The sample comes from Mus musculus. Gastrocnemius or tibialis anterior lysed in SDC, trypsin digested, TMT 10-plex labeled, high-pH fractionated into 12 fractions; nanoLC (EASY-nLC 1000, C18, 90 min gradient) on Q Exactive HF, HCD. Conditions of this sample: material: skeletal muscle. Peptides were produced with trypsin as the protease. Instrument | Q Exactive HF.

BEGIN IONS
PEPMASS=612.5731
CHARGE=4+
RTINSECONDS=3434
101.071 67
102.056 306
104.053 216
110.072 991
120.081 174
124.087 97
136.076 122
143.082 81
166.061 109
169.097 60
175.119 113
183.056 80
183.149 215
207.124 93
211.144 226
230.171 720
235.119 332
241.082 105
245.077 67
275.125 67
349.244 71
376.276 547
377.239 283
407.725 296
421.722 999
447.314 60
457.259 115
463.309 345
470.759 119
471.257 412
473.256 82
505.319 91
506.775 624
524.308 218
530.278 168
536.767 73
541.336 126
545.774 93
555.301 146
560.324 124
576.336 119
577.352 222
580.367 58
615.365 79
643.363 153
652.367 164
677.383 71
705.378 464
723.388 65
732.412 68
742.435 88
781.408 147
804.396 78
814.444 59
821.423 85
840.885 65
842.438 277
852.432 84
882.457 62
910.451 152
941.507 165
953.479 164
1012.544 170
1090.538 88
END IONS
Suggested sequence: (+229.16)-FAQEHVAPLVSSMDENSK(+229.16), confident
Calculated mass: 2446.2568 Da
Precursor mass error: +2.6 ppm
Share of listed intensity explained: 68%
Bond coverage: 11 of 17
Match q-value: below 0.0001
Taxon: Mus musculus
Order not fixed by the main ion series: A2-Q3, L9-M13, D14-E15
Assigned peaks:
101.071	imm(Q)
102.056	imm(E)
104.053	imm(M)
110.072	imm(H)
120.081	imm(F)
169.097	int. AP
183.149	int. PL-CO
211.144	int. PL
230.171	cleaved tag
245.077	int. DE
349.244	a1
376.276	y1
377.239	b1
421.722	b5++
463.309	y2
471.257	b6++
506.775	b7++
555.301	b8++
560.324	y3-NH3
576.336	b3
577.352	y3
652.367	b10-H2O++
677.383	a4
705.378	b4
804.396	y5-NH3
814.444	a5
821.423	y5
842.438	b5
941.507	b6
1012.544	b7